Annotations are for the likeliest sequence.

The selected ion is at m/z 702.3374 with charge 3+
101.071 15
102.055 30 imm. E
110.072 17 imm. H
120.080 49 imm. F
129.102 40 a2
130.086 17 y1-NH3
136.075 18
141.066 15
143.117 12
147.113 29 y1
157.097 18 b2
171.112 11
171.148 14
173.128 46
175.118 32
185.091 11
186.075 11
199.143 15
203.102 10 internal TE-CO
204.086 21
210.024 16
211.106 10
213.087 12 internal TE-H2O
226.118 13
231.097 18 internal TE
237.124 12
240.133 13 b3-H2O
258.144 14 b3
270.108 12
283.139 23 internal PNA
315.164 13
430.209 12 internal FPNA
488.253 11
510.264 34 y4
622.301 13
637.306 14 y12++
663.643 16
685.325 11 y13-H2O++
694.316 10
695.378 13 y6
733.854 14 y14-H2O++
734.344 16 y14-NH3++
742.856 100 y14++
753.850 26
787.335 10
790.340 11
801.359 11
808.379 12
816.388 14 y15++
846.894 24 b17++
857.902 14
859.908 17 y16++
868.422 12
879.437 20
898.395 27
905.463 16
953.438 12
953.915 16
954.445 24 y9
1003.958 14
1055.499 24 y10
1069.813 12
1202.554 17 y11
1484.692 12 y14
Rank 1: VGTESFPNAFTSGDGKPEHK
Confidence in the match: 99%
Monoisotopic mass: 2103.9861 Da; Intensity explained: 53%; Cleavages seen: 13 of 19; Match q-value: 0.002; Observed mass: 2103.990 Da; Order taken from the database: V1-G2, P7-N8, S12-D14, G15-K16, E18-H19

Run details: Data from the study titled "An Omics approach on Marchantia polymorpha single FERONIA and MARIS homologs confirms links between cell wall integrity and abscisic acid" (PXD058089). Sample source (organism): Marchantia polymorpha. Experimental condition: run type: fraction series; material: thallus with rhizoids; pooled conditions: Tak-1, Tak-2, Mpfer-1, Mpmri-1; extract: strong cation exchange fractionation; fraction: SCX fraction 7. The sample was digested using trypsin. Fragmentation: HCD; instrument: Q Exactive Plus.